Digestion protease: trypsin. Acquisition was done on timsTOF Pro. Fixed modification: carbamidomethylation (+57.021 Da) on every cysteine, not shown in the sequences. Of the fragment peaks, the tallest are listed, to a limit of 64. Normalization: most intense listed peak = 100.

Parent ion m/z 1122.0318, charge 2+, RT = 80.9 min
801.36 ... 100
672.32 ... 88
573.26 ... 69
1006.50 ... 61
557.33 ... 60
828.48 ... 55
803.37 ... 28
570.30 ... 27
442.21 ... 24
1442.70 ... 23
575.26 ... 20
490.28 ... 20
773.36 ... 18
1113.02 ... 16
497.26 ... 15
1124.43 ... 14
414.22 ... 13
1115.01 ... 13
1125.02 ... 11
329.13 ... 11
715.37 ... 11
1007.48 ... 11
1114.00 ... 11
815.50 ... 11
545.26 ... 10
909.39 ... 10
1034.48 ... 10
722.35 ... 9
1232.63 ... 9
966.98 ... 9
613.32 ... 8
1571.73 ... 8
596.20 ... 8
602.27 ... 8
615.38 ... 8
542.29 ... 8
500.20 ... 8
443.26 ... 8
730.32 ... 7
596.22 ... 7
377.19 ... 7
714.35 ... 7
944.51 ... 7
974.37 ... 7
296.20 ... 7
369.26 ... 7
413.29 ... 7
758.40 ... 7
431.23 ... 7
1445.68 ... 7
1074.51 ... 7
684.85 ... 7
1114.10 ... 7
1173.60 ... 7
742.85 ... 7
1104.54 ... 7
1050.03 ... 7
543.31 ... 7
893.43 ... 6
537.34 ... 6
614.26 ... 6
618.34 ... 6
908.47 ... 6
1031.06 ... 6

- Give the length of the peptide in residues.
  20 residues in total.

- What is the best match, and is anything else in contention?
  #1 CAPLMVEPDGETDPLQIAMR, 99%

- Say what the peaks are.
  801.36 b7 | 672.32 b6 | 573.26 b5 | 1006.50 y18(2+) | 828.48 y7 | 570.30 PLMVE internal | 442.21 b4 | 1442.70 y13 | 490.28 y4 | 1113.02 parent-H2O(2+) | 414.22 a4 | 329.13 b3 | 545.26 a5 | 1571.73 y14 | 500.20 PDGET internal | 1173.60 y10 | 618.34 y5

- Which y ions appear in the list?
  y4, y5, y7, y10, y13, y14 and y18.

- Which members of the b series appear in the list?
  b3, b4, b5, b6 and b7.

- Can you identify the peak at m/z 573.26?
  m/z 573.26, ion b5, the first 5 residues (CAPLM), charge 1+.